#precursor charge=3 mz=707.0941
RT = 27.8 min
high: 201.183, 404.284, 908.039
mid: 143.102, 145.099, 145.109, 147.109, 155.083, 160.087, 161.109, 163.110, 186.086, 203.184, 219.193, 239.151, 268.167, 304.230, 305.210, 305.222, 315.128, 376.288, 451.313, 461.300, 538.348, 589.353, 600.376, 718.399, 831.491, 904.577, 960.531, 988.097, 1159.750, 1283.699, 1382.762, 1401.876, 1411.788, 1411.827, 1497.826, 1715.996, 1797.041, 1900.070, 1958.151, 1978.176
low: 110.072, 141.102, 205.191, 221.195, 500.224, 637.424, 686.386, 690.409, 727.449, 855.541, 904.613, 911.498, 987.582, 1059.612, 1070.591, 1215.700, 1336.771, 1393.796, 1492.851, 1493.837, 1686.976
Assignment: [+304.2054]-VGQEIEVRPGIVSK[+304.2054] [almost certain, 99%]
Molecular formula: C80[13C]14H163N25[15N]2O27 | Monoisotopic mass: 2118.2622 Da | Intensity explained: 36% | Bond coverage: 11 of 13 | Measured neutral mass: 2118.260 Da | Residues the ladder does not order: P9-I11
Fragment ions:
268.167	PGI internal
305.210	intact tag
315.128	GQE internal
376.288	a1
404.284	b1
451.313	y1
461.300	b2
538.348	y2
589.353	b3
637.424	y3
690.409	a4
718.399	b4
831.491	b5
904.577	y6
960.531	b6
1059.612	b7
1159.750	y8
1215.700	b8
1401.876	y10
1715.996	y13

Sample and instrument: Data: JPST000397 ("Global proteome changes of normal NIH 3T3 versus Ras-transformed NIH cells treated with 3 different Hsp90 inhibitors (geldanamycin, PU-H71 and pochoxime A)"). The sample material stems from Mus musculus. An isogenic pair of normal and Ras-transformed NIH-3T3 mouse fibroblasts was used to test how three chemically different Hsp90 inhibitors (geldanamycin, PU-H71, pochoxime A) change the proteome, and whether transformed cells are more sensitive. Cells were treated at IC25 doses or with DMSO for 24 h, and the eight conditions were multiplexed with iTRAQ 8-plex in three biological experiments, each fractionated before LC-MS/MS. Sample conditions: material: cultured fibroblast cells; time: 24 h treatment; medium: DMEM with 10% fetal bovine serum; mixed in run: normal NIH-3T3 and Ras-transformed NIH-3T3 cells treated with vehicle (DMSO), geldanamycin, PU-H71 or pochoxime A. The protease used was trypsin. Run on TripleTOF 5600.